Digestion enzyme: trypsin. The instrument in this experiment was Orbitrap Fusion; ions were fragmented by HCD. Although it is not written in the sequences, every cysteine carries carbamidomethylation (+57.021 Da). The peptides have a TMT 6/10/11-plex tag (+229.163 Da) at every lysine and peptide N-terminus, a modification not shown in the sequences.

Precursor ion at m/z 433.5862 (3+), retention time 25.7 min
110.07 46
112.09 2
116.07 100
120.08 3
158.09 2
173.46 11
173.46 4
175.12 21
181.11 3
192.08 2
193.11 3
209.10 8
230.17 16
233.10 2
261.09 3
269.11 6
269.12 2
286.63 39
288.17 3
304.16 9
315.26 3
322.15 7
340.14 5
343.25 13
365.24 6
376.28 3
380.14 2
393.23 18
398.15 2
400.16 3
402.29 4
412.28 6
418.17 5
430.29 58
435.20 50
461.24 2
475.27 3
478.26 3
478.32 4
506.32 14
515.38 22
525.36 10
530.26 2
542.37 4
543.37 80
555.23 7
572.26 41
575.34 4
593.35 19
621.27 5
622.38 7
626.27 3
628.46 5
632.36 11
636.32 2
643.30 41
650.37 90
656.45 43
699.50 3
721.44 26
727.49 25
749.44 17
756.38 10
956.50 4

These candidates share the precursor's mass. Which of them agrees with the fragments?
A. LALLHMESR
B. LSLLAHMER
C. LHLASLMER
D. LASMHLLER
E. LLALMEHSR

Candidate B. A count of matched b and y ions gives 3 for A, 14 for B, 5 for C, 5 for D and 3 for E.

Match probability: 0.99
Fragment matches:
y1: 175.12
y2: 304.16
y3: 435.20
y4: 572.26
y4++: 286.63
y5: 643.30
y5++: 322.15
y6: 756.38
y8: 956.50
b1: 343.25
b2: 430.29
b3: 543.37
b4: 656.45
b5: 727.49
y1-NH3: 158.09
y3-NH3: 418.17
y4-NH3: 555.23
y5-NH3: 626.27
b2-H2O: 412.28
b3-H2O: 525.36
a1: 315.26
a2: 402.29
a3: 515.38
a4: 628.46
a5: 699.50
int(AH-CO): 181.11
int(AH): 209.10
int(ME-CO): 233.10
int(ME): 261.09
int(HM): 269.11
int(AHM): 340.14
int(HME-H2O): 380.14
int(HME): 398.15
H immonium: 110.07
R-NH3 immonium: 112.09
whole tag: 230.17